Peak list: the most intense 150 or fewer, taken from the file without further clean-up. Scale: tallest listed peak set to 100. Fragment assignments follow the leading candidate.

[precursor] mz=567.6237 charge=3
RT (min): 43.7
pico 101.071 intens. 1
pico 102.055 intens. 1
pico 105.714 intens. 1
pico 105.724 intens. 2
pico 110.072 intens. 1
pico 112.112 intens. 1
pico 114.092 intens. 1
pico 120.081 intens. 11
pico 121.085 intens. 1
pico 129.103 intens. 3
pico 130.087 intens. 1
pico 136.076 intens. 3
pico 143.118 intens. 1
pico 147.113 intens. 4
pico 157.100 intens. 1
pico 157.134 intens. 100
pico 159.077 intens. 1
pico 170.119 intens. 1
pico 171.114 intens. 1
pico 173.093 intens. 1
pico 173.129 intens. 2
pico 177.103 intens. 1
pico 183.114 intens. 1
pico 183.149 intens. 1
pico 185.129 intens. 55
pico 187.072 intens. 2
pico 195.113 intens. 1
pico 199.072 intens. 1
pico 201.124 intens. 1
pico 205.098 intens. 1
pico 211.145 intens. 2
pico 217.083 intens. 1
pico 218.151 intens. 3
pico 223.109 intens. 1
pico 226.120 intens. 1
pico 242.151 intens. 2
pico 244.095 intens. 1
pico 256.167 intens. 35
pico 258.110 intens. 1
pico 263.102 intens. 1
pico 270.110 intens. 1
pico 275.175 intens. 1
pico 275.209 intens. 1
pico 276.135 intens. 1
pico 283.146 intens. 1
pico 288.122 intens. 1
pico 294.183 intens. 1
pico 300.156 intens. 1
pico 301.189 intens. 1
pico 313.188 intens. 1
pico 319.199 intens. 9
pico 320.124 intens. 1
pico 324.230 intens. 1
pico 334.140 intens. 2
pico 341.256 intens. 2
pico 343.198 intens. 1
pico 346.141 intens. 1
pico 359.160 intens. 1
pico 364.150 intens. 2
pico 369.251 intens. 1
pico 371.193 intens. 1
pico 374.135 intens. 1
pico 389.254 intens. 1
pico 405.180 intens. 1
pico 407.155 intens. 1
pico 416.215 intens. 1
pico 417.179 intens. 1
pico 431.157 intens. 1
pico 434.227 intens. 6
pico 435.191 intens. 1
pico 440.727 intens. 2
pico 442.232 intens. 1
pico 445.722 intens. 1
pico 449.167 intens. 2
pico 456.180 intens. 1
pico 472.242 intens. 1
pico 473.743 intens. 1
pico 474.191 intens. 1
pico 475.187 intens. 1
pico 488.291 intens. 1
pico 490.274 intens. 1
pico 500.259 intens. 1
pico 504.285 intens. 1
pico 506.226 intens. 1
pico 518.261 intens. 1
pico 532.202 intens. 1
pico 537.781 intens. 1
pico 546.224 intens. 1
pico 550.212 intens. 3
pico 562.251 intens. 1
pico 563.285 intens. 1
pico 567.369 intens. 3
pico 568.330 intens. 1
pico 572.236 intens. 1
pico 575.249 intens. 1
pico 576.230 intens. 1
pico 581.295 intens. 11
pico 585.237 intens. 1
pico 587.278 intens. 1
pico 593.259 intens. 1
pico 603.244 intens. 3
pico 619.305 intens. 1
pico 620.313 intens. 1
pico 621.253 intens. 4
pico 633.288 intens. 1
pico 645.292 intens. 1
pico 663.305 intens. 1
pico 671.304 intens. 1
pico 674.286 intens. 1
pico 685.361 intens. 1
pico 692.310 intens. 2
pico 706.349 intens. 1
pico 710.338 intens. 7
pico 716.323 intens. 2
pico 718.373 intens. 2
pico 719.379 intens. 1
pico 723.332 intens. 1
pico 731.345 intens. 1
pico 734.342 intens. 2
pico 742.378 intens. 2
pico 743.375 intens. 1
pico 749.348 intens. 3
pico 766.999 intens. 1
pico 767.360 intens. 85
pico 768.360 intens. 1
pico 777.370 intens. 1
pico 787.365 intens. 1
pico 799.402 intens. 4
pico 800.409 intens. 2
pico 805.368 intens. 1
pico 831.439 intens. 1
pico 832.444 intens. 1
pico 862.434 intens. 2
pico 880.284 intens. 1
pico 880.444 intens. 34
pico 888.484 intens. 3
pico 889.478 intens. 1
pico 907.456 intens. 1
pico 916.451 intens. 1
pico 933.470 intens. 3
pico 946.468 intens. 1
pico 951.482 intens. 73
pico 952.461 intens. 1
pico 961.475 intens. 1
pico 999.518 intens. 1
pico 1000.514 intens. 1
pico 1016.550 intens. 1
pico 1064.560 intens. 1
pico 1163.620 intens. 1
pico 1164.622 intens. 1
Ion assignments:
mz,ion
101.07,imm. Q
120.08,imm. F
121.09,imm. F isotope
129.10,y1-H2O
130.09,y1-NH3
136.08,imm. Y
147.11,y1
173.13,a2
183.11,b2-H2O
201.12,b2
275.21,y2
389.25,y3
500.26,y9-NH3++
504.29,y4
619.31,y5
620.31,y5 isotope
718.37,y6
719.38,y6 isotope
888.48,y8
999.52,y9-NH3
1000.51,y9-NH3 isotope
1016.55,y9
1163.62,y10
1164.62,y10 isotope
Interpretation: LSSSYFQGIVDDNKK
Probability: 0.90
Elemental formula: C75H117N19O26
Mass error: +4.4 ppm
Explained intensity: 7%
Bond coverage: 10 of 14
Protein match: Mitochondrial ATPase complex subunit ATP10 (ATP10, P18496)
Residues: 154-168
Measured neutral mass: 1699.849 Da
Order not fixed by the main ion series: L1-S2, S3-Y5, G8-I9

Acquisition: organism=Saccharomyces cerevisiae. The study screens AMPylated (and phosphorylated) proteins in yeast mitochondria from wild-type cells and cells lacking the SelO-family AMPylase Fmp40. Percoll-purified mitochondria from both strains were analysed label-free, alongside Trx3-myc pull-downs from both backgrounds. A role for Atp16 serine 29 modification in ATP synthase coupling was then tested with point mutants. Sample conditions: material: mitochondria; genotype: wild type; method: Orbitrap Exploris 480, DDA positive mode. The proteins had been digested by trypsin. Fragmentation | HCD.